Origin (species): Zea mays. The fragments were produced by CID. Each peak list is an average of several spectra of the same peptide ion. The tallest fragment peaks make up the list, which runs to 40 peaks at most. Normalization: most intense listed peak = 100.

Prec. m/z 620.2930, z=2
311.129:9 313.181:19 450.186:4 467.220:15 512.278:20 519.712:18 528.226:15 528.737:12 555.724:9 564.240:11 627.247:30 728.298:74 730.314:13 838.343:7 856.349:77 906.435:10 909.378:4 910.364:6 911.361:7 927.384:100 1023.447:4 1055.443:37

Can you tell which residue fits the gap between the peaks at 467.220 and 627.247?
The separation is 160.027, consistent with cysteine (C) with carbamidomethylation at residue mass 160.031.

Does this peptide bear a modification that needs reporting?
Yes. Mods: carbamidomethylation on C7.

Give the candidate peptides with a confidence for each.
LAQAQTC[Carbamidomethyl]YER (firm, 99%)

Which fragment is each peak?
313.181 → b3
450.186 → y3-NH3
467.220 → y3
512.278 → b5
519.712 → y8-NH3++
528.226 → y8++
528.737 → y8++ isotope
627.247 → y4
728.298 → y5
838.343 → y6-H2O
856.349 → y6
909.378 → y7-H2O
910.364 → y7-NH3
911.361 → y7-NH3 isotope
927.384 → y7
1055.443 → y8

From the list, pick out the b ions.
b3 and b5.